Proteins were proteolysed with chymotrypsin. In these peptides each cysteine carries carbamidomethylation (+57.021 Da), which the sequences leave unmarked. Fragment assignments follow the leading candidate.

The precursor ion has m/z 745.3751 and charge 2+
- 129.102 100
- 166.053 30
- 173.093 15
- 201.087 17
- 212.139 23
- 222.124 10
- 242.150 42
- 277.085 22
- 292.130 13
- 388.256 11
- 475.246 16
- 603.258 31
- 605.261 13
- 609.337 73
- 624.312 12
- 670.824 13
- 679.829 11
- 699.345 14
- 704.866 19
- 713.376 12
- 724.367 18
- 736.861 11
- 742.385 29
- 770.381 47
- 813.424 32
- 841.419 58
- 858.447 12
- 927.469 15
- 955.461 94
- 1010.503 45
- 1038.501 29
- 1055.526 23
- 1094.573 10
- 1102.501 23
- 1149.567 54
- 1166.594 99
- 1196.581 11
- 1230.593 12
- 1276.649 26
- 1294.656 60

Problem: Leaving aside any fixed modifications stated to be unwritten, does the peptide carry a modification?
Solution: Yes; oxidation on M10.

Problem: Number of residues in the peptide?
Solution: Peptide length = 13 residues.

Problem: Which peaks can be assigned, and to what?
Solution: 173.093 = a2 | 201.087 = b2 | 242.150 = y2-H2O | 388.256 = y3 | 670.824 = b12-H2O^2 | 679.829 = b12^2 | 699.345 = b6 | 713.376 = prec-CH4SO^2 | 736.861 = prec-NH3^2 | 742.385 = a7 | 770.381 = b7 | 813.424 = a8 | 841.419 = b8 | 927.469 = a9 | 955.461 = b9 | 1038.501 = b10-CH4SO | 1102.501 = b10 | 1166.594 = b11-CH4SO | 1230.593 = b11 | 1294.656 = b12-CH4SO

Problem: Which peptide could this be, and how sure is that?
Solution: AELRDNAANM(+15.99)KQL
How sure: 0.99

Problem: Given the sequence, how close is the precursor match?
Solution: Calculation gives m/z 745.3750, hence an error of +0.1 ppm.